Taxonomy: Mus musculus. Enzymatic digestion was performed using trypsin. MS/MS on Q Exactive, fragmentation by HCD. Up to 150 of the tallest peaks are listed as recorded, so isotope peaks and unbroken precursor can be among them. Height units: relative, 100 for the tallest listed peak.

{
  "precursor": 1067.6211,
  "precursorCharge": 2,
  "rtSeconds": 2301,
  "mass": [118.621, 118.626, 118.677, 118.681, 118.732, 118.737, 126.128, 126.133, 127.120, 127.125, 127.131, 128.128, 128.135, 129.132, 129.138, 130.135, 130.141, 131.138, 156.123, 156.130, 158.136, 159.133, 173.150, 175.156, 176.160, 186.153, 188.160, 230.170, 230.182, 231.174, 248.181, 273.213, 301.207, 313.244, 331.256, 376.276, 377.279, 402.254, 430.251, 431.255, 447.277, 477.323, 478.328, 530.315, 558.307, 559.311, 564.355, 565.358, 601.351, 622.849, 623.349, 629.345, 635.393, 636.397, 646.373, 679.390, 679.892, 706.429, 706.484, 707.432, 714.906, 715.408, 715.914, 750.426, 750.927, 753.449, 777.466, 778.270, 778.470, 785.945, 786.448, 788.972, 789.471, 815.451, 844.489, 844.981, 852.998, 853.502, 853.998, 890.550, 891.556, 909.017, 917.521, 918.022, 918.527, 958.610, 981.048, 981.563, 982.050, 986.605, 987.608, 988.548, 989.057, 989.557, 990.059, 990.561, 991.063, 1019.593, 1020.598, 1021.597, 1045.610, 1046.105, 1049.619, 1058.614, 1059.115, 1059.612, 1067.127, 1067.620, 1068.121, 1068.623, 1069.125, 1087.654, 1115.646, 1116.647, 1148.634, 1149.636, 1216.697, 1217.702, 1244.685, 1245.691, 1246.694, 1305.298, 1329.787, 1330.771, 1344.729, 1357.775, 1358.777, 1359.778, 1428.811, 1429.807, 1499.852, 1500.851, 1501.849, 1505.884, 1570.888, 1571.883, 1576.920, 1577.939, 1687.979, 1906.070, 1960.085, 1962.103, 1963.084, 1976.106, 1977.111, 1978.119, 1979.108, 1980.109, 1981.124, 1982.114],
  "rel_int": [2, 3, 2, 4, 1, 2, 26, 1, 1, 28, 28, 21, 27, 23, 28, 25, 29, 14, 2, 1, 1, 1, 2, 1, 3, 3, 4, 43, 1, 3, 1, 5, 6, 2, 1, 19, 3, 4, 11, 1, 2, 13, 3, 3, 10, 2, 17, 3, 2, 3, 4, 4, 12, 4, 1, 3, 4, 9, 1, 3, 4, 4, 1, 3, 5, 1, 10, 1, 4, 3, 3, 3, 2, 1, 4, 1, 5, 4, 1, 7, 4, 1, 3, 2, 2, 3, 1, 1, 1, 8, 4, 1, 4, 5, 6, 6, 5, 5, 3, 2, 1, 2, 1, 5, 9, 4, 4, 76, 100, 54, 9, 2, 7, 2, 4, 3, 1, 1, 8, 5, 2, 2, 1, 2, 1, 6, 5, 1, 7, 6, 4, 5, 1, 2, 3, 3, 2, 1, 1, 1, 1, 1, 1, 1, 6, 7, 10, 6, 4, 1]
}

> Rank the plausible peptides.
{"[TMT6plex]-AEQAK[TMT6plex]EEIAAASTK[TMT6plex]": "99%"}

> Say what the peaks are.
precursor++ isotope: 1068.121
precursor++: 1067.620
precursor++ 2nd isotope: 1068.623
cleaved tag: 230.170
reporter: 130.141
reporter: 127.125
reporter: 129.138
reporter: 127.131
reporter: 128.135
reporter: 126.128
reporter: 130.135
reporter: 129.132
reporter: 128.128
y1: 376.276
y3: 564.355
reporter: 131.138
y2: 477.323
y4: 635.393
b2: 430.251
y6: 777.466
b3: 558.307
y5: 706.429
precursor-NH3++: 1059.115
precursor++ 3rd isotope: 1069.125
b5: 986.605
b7: 1244.685
y7: 890.550
b9: 1428.811
b6: 1115.646
b8: 1357.775
b1: 301.207
b9 isotope: 1429.807
precursor-H2O++: 1058.614
a1: 273.213
y8: 1019.593
b7 isotope: 1245.691
b10 isotope: 1500.851
b8 isotope: 1358.777
b10++ isotope: 750.927
y12++: 852.998
y9: 1148.634
y12++ isotope: 853.502
precursor-NH3++ isotope: 1059.612
a2: 402.254
b10: 1499.852
b8++ isotope: 679.892
b7++ isotope: 623.349
b4: 629.345
b9++: 714.906
y4 isotope: 636.397
y6 isotope: 778.470
y12-NH3++: 844.489
y7 isotope: 891.556
b5 isotope: 987.608
b9++ isotope: 715.408
b11: 1570.888
y5 isotope: 707.432
cleaved tag isotope: 231.174
y3 isotope: 565.358
b11++ isotope: 786.448
b7++: 622.849
y13++: 917.521
y8 isotope: 1020.598
b8++: 679.390
y1 isotope: 377.279
b10++: 750.426
y11++: 788.972
a5: 958.610
b11 isotope: 1571.883
b11++: 785.945
y2 isotope: 478.328
a3: 530.315
y9 isotope: 1149.636
b6 isotope: 1116.647
y11++ isotope: 789.471
b3 isotope: 559.311
y13++ isotope: 918.022
a6: 1087.654
y10: 1505.884
y13++ 2nd isotope: 918.527
b7 2nd isotope: 1246.694
a4: 601.351
y8 2nd isotope: 1021.597
y11: 1576.920
b2 isotope: 431.255
reporter: 127.120
b9++ 2nd isotope: 715.914
y10++: 753.449
b10 2nd isotope: 1501.849
a7: 1216.697
y12++ 2nd isotope: 853.998
b8 2nd isotope: 1359.778
reporter: 126.133
a7 isotope: 1217.702

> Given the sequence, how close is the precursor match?
The error is +1.2 ppm, given a calculated m/z of 1067.6198.

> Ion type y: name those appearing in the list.
y1, y2, y3, y4, y5, y6, y7, y8, y9, y10, y11, y12 and y13.